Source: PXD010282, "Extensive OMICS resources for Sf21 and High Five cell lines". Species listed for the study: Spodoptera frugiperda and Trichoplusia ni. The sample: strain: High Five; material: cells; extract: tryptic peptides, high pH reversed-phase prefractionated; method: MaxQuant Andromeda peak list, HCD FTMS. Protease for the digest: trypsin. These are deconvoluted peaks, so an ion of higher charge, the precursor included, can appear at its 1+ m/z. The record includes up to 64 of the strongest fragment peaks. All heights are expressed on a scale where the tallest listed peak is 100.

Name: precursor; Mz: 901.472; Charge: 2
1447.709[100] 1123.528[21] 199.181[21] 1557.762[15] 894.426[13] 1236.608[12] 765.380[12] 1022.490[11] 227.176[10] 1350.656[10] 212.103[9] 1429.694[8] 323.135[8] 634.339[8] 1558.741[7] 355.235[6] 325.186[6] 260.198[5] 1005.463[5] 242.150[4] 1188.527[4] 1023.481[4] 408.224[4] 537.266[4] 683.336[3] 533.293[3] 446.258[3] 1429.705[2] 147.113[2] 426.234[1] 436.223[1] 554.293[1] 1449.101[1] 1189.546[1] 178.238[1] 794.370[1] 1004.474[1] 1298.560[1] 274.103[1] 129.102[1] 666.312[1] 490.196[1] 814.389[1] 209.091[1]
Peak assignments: 129.102 is y_1-H2O, 147.113 is y_1, 199.181 is a_2, 212.103 is int PN, 227.176 is b_2, 242.150 is int LQ, 260.198 is y_2, 274.103 is int SGE, 325.186 is int PNL, 355.235 is b_3, 426.234 is int PNLT, 446.258 is y_4, 490.196 is int TQEM, 533.293 is y_5, 554.293 is int PNLTQ, 634.339 is y_6, 683.336 is int PNLTQE, 765.380 is y_7, 894.426 is y_8, 1004.474 is y_9-H2O, 1005.463 is y_9-NH3, 1022.490 is y_9, 1123.528 is y_10, 1236.608 is y_11, 1350.656 is y_12, 1429.694 is y_13-H2O, 1447.709 is y_13, 1557.762 is y_14-H2O, 1558.741 is y_14-NH3
Peptide candidates:
#1 LLQPNLTQEMTSGELK - weak
#2 ILQPNLTQEMTSGELK - very weak
I/L variants: identical fragment masses.